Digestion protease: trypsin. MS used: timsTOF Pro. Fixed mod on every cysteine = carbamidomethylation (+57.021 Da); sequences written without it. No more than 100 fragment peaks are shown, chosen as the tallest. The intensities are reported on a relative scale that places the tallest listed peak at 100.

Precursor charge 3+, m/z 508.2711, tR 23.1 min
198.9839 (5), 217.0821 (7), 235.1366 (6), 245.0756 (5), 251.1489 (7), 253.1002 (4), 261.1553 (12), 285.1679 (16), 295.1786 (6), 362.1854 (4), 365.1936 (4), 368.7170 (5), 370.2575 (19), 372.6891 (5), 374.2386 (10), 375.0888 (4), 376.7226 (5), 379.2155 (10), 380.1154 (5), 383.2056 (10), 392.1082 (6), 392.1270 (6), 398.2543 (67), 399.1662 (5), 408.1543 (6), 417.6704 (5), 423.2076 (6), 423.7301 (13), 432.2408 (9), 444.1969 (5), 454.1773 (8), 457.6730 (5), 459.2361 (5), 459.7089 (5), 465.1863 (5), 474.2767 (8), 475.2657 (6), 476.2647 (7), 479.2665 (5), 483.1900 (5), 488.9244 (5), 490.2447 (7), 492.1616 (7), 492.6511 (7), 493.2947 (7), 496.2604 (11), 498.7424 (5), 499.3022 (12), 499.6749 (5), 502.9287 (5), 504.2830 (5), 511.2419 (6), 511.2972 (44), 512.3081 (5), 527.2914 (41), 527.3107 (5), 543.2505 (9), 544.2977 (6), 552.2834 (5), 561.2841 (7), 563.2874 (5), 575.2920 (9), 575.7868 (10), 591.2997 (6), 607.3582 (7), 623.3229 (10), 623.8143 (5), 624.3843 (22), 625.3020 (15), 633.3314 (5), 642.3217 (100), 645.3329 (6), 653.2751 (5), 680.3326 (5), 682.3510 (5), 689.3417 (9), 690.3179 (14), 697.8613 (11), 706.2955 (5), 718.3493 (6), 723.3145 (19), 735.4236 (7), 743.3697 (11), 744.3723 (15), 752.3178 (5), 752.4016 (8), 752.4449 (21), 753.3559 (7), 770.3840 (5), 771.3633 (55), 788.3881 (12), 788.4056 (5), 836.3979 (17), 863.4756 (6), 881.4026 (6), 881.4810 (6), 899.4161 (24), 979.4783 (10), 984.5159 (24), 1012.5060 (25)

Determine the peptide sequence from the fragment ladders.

The precursor at m/z 508.2711, charge 3+, has a neutral mass of 1521.791 Da.

The y series goes from the C-terminus, and its starting value is water plus a proton (19.018):
y2 261.1553: +242.1375 = a gap that fits E + L/I, or K + N (order open)
y3 374.2386: +113.0833 = L/I
y4 511.2972: +137.0586 = H
y5 624.3843: +113.0871 = L/I
y6 752.4449: +128.0606 = Q
y7 881.4810: +129.0361 = E
Between the last y ion and the whole peptide (MH+): 641.32 = an unread stretch

The b-ion series, read from the N-terminus, with a start of 1.007 (one proton):
b? 285.1679: +284.1606 = a gap that fits Q + R (order open)
b? 398.2543: +113.0864 = L/I
b? 527.2914: +129.0371 = E
b? 642.3217: +115.0303 = D
b? 771.3633: +129.0416 = E
b? 899.4161: +128.0528 = Q
b? 1012.5060: +113.0899 = L/I

What the steps support is [284.1606]LEDEQLHL[242.1375]; they leave the rest open. I and L are not distinguished.

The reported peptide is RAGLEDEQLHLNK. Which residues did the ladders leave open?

- RAG: calculated 284.160, observed 284.1606
- NK: calculated 242.138, observed 242.1375
Peptide mass: 1521.790 Da (calculated).

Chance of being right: 99%
Labelled peaks:
ion	m/z
y2	261.1553
y3	374.2386
y4	511.2972
y5	624.3843
y6	752.4449
y6^2	376.7226
y7	881.4810
y9^2	563.2874
b3	285.1679
b4	398.2543
b5	527.2914
b6	642.3217
b7	771.3633
b8	899.4161
b9	1012.5060
b10^2	575.2920
y5-NH3	607.3582
y6-NH3	735.4236
y7-H2O	863.4756
y7-H2O^2	432.2408
y8-NH3	979.4783
y8-NH3^2	490.2447
b6-NH3	625.3020
b7-H2O	753.3559
b8-H2O	881.4026
b11-NH3^2	623.3229
b12-NH3^2	680.3326
a4	370.2575
a5	499.3022
a7	743.3697
a9	984.5159
internal ED-CO	217.0821
internal ED	245.0756
internal LH	251.1489
internal HLN	365.1936